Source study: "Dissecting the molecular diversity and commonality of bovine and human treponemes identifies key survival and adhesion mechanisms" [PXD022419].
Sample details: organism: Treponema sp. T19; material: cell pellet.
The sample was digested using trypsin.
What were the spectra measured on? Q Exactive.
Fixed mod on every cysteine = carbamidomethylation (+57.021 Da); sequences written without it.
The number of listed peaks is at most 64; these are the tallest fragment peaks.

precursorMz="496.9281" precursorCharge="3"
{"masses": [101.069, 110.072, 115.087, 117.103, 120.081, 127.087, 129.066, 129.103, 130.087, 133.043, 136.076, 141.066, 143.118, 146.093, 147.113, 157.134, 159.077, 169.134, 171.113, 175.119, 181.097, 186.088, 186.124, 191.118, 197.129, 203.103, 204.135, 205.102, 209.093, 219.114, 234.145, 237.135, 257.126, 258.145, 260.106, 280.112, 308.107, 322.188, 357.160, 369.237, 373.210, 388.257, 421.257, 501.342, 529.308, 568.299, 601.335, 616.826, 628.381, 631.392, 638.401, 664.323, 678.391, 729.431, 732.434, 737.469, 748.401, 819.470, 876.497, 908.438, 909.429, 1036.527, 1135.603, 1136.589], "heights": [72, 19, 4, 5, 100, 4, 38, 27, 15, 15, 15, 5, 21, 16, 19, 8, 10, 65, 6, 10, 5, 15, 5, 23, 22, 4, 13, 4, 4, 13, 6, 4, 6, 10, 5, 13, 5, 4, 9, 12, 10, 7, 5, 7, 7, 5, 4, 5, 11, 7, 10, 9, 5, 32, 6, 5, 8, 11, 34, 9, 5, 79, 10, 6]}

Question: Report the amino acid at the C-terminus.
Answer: Lysine (K)

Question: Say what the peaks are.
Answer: 147.113 y(1) +K; 373.210 y(3) +PE; 529.308 y(4) +R; 628.381 y(5) +V; 729.431 y(6) +T; 876.497 y(7) +F; 1036.527 y(8) +C; 1135.603 y(9) +V; 568.299 y(9) 2+; 616.826 y(10) 2+ +P; 129.066 b(2) +AG; 257.126 b(3) +Q; 129.103 y(1)-H2O; 130.087 y(1)-NH3; 258.145 y(2)-H2O; 169.134 int PV-CO; 186.088 int GQ; 197.129 int PV; 260.106 int VC; 280.112 int CF-CO; 308.107 int CF; 357.160 int PVC; 120.081 Imm-F; 133.043 Imm-C(cam)

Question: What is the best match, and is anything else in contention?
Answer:
* AGQPVCFTVRPEK, probability 99%
Likely also present: TGVVHLAIGK (2+, m/z 497.81): 159.077 b(2); 204.135 y(2); 388.257 y(4); 501.342 y(5); 638.401 y(6); 678.391 b(7); 737.469 y(7)